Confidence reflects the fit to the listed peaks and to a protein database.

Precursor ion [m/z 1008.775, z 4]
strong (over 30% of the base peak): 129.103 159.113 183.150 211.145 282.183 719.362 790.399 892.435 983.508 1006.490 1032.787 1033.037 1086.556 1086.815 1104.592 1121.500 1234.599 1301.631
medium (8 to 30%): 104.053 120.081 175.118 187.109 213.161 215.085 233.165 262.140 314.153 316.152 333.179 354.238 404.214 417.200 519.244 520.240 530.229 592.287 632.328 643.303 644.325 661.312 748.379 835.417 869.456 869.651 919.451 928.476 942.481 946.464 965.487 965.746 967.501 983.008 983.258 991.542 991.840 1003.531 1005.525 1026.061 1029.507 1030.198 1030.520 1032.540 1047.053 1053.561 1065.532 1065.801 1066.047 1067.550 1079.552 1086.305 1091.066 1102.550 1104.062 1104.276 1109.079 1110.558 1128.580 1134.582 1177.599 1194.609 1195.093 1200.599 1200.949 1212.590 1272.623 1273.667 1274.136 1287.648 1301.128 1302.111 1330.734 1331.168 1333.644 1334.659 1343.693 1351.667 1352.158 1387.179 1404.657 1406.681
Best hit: SVETMLADVTVLATGGVGQVYLHTTNSPNAIGSGVSMAQR (prob. 90%)
Modified residues: none
Share of listed intensity explained: 27%
Bonds covered: 17 of 39
From protein: L-aspartate oxidase (nadB, Q72B29)
Protein positions: 197-236
Taxon: Nitratidesulfovibrio vulgaris
Measured neutral mass: 4031.071 Da
Residues the ladder does not order: S1-V2, M5-L6, A7-V9, T10-L12, G16-V17, G18-S27, P28-A30, G34-V35, S36-Q39
Fragment annotation:
- imm(M), 104.053
- a2, 159.113
- y1, 175.118
- b2, 187.109
- b3, 316.152
- b4, 417.200
- b5-H2O, 530.229
- y5, 592.287
- b6-H2O, 643.303
- y13 2+, 644.325
- b6, 661.312
- y7, 748.379
- y8, 835.417
- y9, 892.435
- b9, 946.464
- y10, 1005.525
- y31 3+, 1029.507
- b11-H2O, 1128.580
- y23 2+, 1194.609
- y25 2+, 1272.623
- y13, 1287.648
- y26 2+, 1301.128
- y26 2+ iso1, 1301.631
- y27 2+, 1351.667
- y27 2+ iso1, 1352.158
- y28 2+, 1387.179

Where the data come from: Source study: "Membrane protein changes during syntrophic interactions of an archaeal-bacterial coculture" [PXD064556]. The study's record names Nitratidesulfovibrio vulgaris str. Hildenborough and Methanococcus maripaludis S2. Sample details: material: whole cells; medium: CCMA medium, anaerobic, 37 °C; time: stationary phase. The protein sample was treated with trypsin for digestion. Run on Orbitrap Exploris 480, fragmented with HCD.